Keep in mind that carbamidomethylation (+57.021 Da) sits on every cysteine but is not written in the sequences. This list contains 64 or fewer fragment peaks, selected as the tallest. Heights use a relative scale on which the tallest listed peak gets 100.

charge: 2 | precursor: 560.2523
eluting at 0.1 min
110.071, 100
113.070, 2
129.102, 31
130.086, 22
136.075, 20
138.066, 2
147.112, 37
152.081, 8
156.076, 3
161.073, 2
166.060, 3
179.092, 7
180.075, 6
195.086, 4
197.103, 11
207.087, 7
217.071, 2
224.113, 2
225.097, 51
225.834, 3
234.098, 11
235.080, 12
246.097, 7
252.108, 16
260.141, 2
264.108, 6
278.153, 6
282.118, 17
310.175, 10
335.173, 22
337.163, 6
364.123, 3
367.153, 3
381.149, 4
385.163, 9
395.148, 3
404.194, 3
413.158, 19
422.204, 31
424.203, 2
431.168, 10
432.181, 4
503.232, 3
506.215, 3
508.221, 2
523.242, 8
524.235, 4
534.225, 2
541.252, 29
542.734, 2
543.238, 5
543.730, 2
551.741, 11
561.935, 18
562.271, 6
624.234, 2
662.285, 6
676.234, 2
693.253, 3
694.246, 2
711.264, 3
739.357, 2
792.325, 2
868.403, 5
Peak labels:
y1 147.112
y2 310.175
y6 739.357
y7 868.403
y8++ 503.232
b2 252.108
b3 381.149
b5 624.234
b6 711.264
y1-H2O 129.102
y1-NH3 130.086
b2-H2O 234.098
b2-NH3 235.080
b3-NH3 364.123
b6-H2O 693.253
b6-NH3 694.246
b7-H2O 792.325
a2 224.113
p-NH3++ 551.741
imm H 110.071
imm Y 136.075
Candidates:
1) NHENESVYK, 99%
Molecular formula: C47H70N14O18
Theoretical neutral mass: 1118.4993 Da
Cleavages seen: 7 of 8
Source protein: Importin subunit alpha-1 (KPNA2, P52292)
Residues: 478-486
Residues whose order the peaks leave open: N4-E5

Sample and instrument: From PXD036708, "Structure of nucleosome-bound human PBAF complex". This sample is of Homo sapiens origin. Recorded for this sample: strain: Expi293F; material: purified recombinant PBAF complex bound to acetylated nucleosome; treatment: DSS cross-linking with ADP-BeF3. The peptides come from proteins digested with trypsin. The instrument was Q Exactive, and the fragmentation method was HCD.